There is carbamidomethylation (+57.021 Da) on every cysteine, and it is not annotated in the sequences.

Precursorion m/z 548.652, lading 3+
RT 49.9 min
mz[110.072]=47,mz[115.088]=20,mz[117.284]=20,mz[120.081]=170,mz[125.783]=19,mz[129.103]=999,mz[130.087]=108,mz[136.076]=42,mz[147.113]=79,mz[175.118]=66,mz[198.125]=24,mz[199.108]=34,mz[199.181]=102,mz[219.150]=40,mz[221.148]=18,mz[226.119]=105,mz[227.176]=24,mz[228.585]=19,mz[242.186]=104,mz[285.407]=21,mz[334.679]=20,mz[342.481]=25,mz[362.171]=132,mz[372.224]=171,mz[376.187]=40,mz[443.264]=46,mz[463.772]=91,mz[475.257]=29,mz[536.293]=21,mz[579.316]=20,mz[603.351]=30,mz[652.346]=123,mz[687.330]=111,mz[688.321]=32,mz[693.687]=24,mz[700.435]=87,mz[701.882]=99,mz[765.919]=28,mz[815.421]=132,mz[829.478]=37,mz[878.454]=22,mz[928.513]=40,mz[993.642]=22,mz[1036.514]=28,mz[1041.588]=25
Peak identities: y1-H2O (129.103); y3 (372.224); immonium F (120.081); int. VFD (362.171); y7 (815.421); y11^2+ (652.346); y6 (687.330); y1-NH3 (130.087); b2 (242.186); y12^2+ (701.882); y1 (147.113); y4 (443.264); int. FDL (376.187); y8 (928.513); b5 (603.351); int. VFDL (475.257); y13^2+ (765.919); y9 (1041.588)
Ranked matches: {"LKVFDLLKDEAPQK": "firm"}
Elemental formula: C76H126N18O22; Bond coverage: 10 of 13; Species: Homo sapiens; Residues whose order the peaks leave open: F4-D5, D9-E10, P12-Q13

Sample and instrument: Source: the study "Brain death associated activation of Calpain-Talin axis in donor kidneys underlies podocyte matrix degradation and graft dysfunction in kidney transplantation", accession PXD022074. The sample under study is from Homo sapiens. Experimental condition: run type: fraction series; material: kidney cortex biopsy, pooled; fraction: gel slice 11. Digestion: trypsin. For these measurements the instrument was Q Exactive HF.